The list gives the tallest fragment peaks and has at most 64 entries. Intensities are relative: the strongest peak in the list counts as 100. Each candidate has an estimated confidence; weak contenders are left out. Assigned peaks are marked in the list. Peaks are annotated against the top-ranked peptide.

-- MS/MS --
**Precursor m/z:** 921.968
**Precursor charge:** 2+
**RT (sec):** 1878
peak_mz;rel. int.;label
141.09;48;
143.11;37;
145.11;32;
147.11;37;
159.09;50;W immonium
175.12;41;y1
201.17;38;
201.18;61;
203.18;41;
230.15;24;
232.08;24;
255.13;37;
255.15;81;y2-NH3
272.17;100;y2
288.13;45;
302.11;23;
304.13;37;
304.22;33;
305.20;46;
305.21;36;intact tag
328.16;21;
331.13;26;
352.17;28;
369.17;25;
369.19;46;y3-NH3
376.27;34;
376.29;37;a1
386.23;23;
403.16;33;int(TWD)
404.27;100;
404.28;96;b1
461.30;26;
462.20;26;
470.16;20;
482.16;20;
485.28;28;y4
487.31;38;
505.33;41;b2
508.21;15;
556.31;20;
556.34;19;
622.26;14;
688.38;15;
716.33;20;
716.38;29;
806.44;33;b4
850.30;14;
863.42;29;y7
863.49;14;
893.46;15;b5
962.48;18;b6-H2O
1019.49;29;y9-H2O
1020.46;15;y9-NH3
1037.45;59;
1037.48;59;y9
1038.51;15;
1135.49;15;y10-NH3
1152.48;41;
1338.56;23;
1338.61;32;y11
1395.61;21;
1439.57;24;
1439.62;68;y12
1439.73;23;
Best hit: [iTRAQ8plex]-VTWDSSFC[Carbamidomethyl]AVNPR [99%]
Mods: an iTRAQ 8-plex tag on the N-terminus and carbamidomethylation on C8; Formula: C74[13C]7H123N22[15N]O24S; Monoisotopic mass: 1841.9037 Da; Explained intensity: 41%; Order taken from the database: W3-D4, F7-A9, V10-N11

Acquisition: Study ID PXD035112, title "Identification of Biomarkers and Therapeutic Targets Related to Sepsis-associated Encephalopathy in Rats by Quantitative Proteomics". The sample was sourced from Rattus norvegicus. The sample: strain: Sprague-Dawley; material: whole brain tissue; time: 24 h after surgery; mixed groups: cecal ligation and puncture sepsis and sham surgery. Proteolysis: trypsin. The mass spectrometer used for acquisition was TripleTOF 5600.